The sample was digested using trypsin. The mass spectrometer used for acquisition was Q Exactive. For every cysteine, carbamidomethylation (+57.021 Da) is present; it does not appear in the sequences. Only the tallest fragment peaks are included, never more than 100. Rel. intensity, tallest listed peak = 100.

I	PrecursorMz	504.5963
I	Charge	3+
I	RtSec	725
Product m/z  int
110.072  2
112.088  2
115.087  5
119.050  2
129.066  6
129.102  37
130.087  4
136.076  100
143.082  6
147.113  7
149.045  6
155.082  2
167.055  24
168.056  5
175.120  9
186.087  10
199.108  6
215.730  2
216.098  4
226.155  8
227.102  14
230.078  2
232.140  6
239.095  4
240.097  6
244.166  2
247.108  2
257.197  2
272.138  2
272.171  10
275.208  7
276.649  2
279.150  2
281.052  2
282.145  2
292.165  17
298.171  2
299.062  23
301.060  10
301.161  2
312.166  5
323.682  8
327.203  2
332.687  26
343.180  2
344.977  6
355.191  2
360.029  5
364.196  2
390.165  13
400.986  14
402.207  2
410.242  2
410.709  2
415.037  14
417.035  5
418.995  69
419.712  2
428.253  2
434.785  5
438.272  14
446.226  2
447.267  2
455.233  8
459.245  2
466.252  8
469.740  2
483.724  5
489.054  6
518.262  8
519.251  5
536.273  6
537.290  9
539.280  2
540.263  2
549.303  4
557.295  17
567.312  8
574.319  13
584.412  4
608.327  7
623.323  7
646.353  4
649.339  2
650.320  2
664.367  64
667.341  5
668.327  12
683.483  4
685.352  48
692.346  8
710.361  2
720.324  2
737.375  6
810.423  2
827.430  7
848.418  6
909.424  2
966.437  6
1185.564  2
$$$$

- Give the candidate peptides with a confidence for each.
  KPTTEQYPEYKK
Reliability: 99%

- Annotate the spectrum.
    129.102 y1-H2O
  130.087 y1-NH3
  136.076 Imm-Y
  147.113 y1
  199.108 int(PT)
  226.155 b2
  227.102 int(PE)
  257.197 y2-H2O
  275.208 y2
  279.150 b5^2
  292.165 int(YK)
  323.682 y5-H2O^2
  327.203 b3
  332.687 y5^2
  343.180 b6^2
  390.165 int(YPE)
  410.242 b4-H2O
  428.253 b4
  438.272 y3
  469.740 y7-NH3^2
  518.262 int(PEYK)
  539.280 b5-H2O
  540.263 b5-NH3
  549.303 y4-H2O
  557.295 b5
  567.312 y4
  646.353 y5-H2O
  664.367 y5
  667.341 b6-H2O
  668.327 b6-NH3
  685.352 b6
  692.346 y11^2
  720.324 int(PTTEQY)
  827.430 y6
  848.418 b7